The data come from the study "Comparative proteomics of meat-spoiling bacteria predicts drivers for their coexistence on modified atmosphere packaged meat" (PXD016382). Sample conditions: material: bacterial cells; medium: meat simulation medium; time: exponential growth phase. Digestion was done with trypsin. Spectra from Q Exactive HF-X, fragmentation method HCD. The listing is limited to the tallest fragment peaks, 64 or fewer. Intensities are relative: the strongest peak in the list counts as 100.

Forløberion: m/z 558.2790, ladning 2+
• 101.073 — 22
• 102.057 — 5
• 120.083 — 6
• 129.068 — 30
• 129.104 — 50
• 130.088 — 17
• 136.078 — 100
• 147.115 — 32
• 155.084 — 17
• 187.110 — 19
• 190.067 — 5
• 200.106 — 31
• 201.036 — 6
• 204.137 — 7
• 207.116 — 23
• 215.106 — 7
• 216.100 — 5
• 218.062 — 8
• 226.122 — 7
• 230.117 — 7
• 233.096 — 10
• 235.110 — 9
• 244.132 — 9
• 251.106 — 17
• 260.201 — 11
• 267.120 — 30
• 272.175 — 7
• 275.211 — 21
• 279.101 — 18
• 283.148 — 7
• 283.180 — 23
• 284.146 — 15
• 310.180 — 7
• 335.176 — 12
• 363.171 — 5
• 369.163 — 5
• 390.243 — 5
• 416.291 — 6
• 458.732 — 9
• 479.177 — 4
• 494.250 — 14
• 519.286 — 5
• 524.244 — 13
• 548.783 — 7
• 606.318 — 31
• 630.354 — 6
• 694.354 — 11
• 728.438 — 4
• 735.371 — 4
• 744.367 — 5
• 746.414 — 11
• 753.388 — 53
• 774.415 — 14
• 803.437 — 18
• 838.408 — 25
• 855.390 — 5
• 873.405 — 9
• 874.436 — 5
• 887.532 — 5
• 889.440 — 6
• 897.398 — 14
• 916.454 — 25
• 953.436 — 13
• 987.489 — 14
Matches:
1) GAAYFSEDKK: 0.99
Modified residues: none; Molecular formula: C50H74N12O17; Precursor mass error: +12.5 ppm; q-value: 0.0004; Protein match: Acyl-CoA dehydratase activase-related protein (RAK27_08975, A0AAW9JT65); Location: 253-262; Protein's organism: Carnobacterium maltaromaticum; Measured neutral mass: 1114.543 Da; Order not shown by the fragments: G1-A2
Ion assignments:
101.07	a2
102.06	immonium E
120.08	immonium F
129.07	b2
129.10	y1-H2O
130.09	y1-NH3
136.08	immonium Y
147.12	y1
200.11	b3
207.12	internal AY-CO
235.11	internal AY
244.13	internal DK
275.21	y2
335.18	a4
363.17	b4
390.24	y3
458.73	y7²⁺
494.25	y8²⁺
519.29	y4
606.32	y5
735.37	y6-H2O
753.39	y6
916.45	y7
987.49	y8